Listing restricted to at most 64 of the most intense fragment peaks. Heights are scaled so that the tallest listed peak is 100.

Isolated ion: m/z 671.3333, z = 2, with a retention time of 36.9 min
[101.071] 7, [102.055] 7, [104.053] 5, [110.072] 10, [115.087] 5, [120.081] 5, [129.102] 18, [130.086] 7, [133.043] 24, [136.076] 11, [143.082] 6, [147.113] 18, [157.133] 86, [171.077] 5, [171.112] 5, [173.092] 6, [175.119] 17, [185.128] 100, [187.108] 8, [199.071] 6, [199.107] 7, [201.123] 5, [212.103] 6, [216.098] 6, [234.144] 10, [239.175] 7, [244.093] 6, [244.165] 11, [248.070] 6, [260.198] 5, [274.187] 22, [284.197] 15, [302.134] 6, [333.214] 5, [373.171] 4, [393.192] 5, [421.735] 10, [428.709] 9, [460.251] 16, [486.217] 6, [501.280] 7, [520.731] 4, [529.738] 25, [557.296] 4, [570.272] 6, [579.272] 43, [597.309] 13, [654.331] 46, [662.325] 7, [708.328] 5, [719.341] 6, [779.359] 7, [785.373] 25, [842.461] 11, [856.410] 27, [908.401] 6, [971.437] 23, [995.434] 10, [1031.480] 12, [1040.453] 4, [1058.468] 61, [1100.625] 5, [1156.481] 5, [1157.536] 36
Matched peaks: 175.119: y1 +R, 274.187: y2 +V, 460.251: y4 +GE, 597.309: y5 +H, 654.331: y6 +G, 785.373: y7 +M, 393.192: y7^2, 856.410: y8 +A, 428.709: y8^2, 971.437: y9 +D, 486.217: y9^2, 1058.468: y10 +S, 529.738: y10^2, 1157.536: y11 +V, 579.272: y11^2, 185.128: b2 +AI, 284.197: b3 +V, 557.296: b6 +SDA, 1040.453: y10-H2O, 520.731: y10-H2O^2, 570.272: y11-H2O^2, 157.133: a2, 662.325: precursor-H2O^2, 187.108: internal VS, 302.134: internal VSD, 373.171: internal VSDA, 102.055: E immonium, 104.053: M immonium, 110.072: H immonium
Match: AIVSDAMGHGEVR (confidence 0.99)
PTMs: none | Calculated mass: 1340.6507 Da | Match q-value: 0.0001 | From protein: Kinase, NEK (GL50803_0015409, A8BH19) | Protein's organism: Giardia intestinalis | Neutral mass: 1340.652 Da

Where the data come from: Source organism: Giardia lamblia ATCC 50803. The sample: material: trophozoite cells; medium: TYI-S-33; strain: WB-C6; genotype: parental, metronidazole sensitive. Peptides were produced with trypsin as the protease. Spectra were acquired by HCD fragmentation; the instrument was Q Exactive Plus.